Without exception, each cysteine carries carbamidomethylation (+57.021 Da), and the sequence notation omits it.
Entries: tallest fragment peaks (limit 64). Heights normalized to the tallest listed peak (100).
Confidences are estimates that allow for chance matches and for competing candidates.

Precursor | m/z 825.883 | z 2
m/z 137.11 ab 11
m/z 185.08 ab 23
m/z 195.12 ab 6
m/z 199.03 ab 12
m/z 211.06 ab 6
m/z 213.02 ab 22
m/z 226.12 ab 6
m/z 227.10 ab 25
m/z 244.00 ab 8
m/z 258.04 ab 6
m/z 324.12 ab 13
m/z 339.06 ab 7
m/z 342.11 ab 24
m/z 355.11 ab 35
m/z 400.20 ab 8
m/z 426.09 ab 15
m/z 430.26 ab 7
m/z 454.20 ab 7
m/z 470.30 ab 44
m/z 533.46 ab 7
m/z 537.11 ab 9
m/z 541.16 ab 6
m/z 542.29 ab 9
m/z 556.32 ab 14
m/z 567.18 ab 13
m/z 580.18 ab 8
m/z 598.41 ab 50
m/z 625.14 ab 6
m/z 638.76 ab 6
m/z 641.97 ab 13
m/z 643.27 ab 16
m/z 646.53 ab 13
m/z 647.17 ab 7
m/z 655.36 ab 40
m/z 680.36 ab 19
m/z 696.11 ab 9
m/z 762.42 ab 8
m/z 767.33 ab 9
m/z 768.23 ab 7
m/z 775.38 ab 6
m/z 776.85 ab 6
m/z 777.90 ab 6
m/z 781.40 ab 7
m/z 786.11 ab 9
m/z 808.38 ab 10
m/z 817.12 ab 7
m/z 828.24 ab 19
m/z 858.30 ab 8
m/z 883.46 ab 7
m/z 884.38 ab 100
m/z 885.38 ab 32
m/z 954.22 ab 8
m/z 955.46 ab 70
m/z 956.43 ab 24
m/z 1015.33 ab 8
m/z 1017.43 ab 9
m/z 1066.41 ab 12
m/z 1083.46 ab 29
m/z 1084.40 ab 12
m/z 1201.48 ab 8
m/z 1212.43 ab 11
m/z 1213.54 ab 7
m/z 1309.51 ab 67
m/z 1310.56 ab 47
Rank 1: DPEPEQAGPSSGVTNR(+10)
Confidence: almost certain
Mods: a heavy SILAC label on R16 | Theoretical neutral mass: 1649.7521 Da | Matched intensity: 56% | From protein: Ubiquitin carboxyl-terminal hydrolase 11 (USP11, P51784) | Position in protein: 678-693 | Taxon: Homo sapiens | Observed mass: 1649.751 Da | Residues the ladder does not order: D1-P2, G8-S10, G12-V13, T14-N15
What each peak is: 185.08 y1 | 195.12 b2-H2O | 213.02 b2 | 324.12 b3-H2O | 342.11 b3 | 400.20 y3 | 542.29 y11++ | 556.32 y5 | 643.27 y6 | 655.36 y13++ | 696.11 b6 | 767.33 b7 | 884.38 y9 | 885.38 y9 13C | 955.46 y10 | 956.43 y10 13C | 1066.41 y11-NH3 | 1083.46 y11 | 1084.40 y11 13C | 1212.43 y12 | 1213.54 y12 13C | 1309.51 y13 | 1310.56 y13 13C

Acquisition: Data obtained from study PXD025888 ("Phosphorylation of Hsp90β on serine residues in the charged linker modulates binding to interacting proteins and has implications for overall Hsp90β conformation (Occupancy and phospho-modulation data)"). Biological source: Homo sapiens. The instrument in this experiment was Orbitrap Fusion. Fragment masses are of low resolution, good to about 0.5 m/z.